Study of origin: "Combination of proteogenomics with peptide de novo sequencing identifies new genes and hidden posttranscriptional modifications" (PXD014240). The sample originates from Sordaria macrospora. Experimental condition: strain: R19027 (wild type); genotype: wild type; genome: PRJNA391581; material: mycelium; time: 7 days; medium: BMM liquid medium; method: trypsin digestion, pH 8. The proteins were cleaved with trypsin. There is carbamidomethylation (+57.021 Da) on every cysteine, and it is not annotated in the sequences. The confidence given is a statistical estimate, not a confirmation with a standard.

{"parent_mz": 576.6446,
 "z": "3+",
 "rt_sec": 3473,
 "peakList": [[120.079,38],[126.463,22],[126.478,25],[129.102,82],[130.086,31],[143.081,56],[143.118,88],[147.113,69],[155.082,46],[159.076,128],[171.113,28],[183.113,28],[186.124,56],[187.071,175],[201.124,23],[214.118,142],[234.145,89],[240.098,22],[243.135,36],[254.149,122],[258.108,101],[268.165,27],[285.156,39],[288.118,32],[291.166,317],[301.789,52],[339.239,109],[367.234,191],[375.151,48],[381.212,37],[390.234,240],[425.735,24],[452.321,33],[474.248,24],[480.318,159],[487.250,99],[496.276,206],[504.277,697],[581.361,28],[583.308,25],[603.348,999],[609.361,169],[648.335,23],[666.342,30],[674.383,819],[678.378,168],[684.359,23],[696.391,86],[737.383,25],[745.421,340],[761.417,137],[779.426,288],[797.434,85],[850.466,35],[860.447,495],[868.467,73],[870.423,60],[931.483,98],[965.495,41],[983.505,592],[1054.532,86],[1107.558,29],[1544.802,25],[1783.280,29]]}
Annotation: 129.102 y1-H2O, 130.086 y1-NH3, 143.081 int AA, 143.118 int AV-CO, 147.113 y1, 155.082 int PG, 159.076 int AD-CO, 171.113 int AV, 186.124 int VN-CO, 187.071 int AD, 214.118 int VN, 234.145 y2, 243.135 int LE, 254.149 int PGV, 258.108 int ADA, 268.165 b3, 285.156 int AVN, 288.118 int TAD, 291.166 y3, 339.239 a4, 367.234 b4, 375.151 int STAD, 390.234 y4, 452.321 a5, 480.318 b5, 487.250 y5-NH3, 496.276 int PGVLE, 504.277 y5, 583.308 int PGVLES, 603.348 y6, 609.361 b6, 674.383 y7, 678.378 b7-H2O, 696.391 b7, 745.421 y8, 779.426 b8-H2O, 797.434 b8, 850.466 b9-H2O, 860.447 y9, 931.483 y10, 965.495 b10-H2O, 983.505 b10, 1054.532 b11, 1107.558 b12-H2O
Best candidate: LPGVLESTADAAVNVGSK
How sure: 0.98
Modifications: none; Cleavages seen: 15 of 17; Protein's organism: Sordaria macrospora; Neutral mass: 1726.912 Da